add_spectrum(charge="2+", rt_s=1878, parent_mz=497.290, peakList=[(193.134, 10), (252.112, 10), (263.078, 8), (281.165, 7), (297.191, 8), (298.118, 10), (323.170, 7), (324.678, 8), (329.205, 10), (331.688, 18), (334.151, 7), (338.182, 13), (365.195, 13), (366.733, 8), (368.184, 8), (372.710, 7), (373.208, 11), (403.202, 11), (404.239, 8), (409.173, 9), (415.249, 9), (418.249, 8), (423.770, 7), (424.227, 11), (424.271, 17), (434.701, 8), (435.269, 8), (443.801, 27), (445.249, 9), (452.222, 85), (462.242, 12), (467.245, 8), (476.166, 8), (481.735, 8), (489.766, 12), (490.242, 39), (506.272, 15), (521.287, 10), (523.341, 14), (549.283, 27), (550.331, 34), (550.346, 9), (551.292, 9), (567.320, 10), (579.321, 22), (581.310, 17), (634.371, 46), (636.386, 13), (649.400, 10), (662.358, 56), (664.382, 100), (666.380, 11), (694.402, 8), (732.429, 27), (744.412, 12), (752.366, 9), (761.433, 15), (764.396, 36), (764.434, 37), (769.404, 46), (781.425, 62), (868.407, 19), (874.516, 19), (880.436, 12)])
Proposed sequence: LVSLHNPIT
Match confidence: confident, 99%
Molecular formula: C45H76N12O13; Monoisotopic mass: 992.5655 Da; From protein: Urease subunit gamma 2 (ureA2, Q57CF0); Residues: 92-100; Taxon: Brucella abortus; Observed mass: 992.565 Da; Residues whose order the peaks leave open: L1-V2
Peak labels:
581.310  y5
694.402  y6
781.425  y7
550.331  b5
664.382  b6
761.433  b7
874.516  b8
764.396  y7-NH3
744.412  b7-NH3
372.710  b7-NH3^2
636.386  a6
338.182  int. SLH
365.195  int. LHN

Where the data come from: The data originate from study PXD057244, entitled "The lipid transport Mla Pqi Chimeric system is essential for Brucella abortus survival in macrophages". The specimen is from Brucella abortus. Conditions of this sample: material: cell lysate; extract: Strep-tag affinity pull-down of MpcA (MagStrep XT beads). The enzyme used for digestion was trypsin. Acquisition was done on timsTOF Pro.